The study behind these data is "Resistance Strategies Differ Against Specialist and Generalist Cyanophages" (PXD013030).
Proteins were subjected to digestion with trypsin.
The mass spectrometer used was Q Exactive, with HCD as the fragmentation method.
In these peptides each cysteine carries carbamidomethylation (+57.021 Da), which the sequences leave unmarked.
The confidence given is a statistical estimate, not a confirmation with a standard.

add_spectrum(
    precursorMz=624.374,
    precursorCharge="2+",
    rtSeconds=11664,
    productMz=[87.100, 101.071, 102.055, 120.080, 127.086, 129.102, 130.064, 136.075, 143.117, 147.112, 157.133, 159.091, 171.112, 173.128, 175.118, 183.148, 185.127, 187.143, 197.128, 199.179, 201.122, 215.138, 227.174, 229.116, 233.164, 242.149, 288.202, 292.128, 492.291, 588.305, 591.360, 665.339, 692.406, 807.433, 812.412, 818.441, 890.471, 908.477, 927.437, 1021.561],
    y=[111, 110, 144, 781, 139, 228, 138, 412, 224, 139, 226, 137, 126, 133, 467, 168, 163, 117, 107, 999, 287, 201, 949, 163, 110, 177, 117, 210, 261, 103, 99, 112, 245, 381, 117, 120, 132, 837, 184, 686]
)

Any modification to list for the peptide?
No modifications to list.

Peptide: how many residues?
Residue count: 11.

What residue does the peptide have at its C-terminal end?
Arginine (R)

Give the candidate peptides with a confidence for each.
LLITDTVGFIR (90%)

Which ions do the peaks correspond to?
199.179  a2
227.174  b2
908.477  y8
120.080  immonium F
1021.561  y9
175.118  y1
807.433  y7
201.122  TV internal
492.291  y4
692.406  y6
215.138  IT internal
173.128  TV-CO internal
890.471  y8-H2O
187.143  IT-CO internal
288.202  y2
197.128  IT-H2O internal
591.360  y5

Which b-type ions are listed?
b2.

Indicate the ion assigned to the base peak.
It is a2 at m/z 199.179: the first 2 residues (LL), charge 1+, minus CO.

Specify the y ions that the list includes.
y1, y2, y4, y5, y6, y7, y8 and y9.